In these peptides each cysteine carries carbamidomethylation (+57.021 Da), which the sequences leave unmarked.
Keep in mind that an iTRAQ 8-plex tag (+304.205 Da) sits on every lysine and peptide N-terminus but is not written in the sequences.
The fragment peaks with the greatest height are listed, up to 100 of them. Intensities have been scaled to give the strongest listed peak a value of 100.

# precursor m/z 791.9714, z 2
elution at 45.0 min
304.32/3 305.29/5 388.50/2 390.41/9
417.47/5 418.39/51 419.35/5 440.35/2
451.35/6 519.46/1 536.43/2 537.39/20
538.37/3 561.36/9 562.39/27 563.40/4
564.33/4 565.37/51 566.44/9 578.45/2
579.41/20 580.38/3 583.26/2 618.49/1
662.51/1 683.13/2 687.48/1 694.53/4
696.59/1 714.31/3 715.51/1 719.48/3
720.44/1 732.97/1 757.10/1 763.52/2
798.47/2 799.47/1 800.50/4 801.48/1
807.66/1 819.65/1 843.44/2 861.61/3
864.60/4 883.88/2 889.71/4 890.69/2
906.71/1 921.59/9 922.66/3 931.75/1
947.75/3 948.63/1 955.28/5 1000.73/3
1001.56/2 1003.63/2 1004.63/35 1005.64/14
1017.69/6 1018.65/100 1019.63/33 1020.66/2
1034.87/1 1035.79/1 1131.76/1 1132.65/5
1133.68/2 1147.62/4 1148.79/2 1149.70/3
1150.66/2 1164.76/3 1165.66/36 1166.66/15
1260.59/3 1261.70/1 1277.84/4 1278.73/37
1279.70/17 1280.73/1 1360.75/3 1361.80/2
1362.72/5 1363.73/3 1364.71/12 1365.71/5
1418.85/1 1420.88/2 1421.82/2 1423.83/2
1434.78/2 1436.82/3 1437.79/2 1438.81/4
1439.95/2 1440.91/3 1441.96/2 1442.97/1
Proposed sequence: LFPGGLDQK 99%
Formula: C59[13C]14H119N17[15N]2O19
Precursor error: -3.6 ppm
Share of listed intensity explained: 69%
Bonds covered: 7 of 8
From protein: Calreticulin (Calr, P18418)
Neutral mass: 1581.928 Da
Order taken from the database: G5-L6
Annotated peaks: y1 451.35, y2 579.41, y3 694.53, y5 864.60, y6 921.59, y7 1018.65, y8 1165.66, b1 418.39, b2 565.37, b4 719.48, b6 889.71, b7 1004.63, b8 1132.65, y2-H2O 561.36, y2-NH3 562.39, y8-H2O 1147.62, a1 390.41, a2 537.39, a6 861.61, b1 isotope 419.35, y2-NH3 isotope 563.40, b2 isotope 566.44, y2 isotope 580.38, b4 isotope 720.44, b6 isotope 890.69, y6 isotope 922.66, b7 isotope 1005.64, y7 isotope 1019.63, b8 isotope 1133.68, y8-H2O isotope 1148.79, y8 isotope 1166.66

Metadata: The sample comes from Rattus rattus. Sample conditions: material: INS-1E insulinoma cells; strain: INS-1E. The protease here was trypsin. The instrument was LTQ Orbitrap Velos, and the fragmentation method was CID. Fragments were measured at unit resolution, so match them within 0.5 m/z.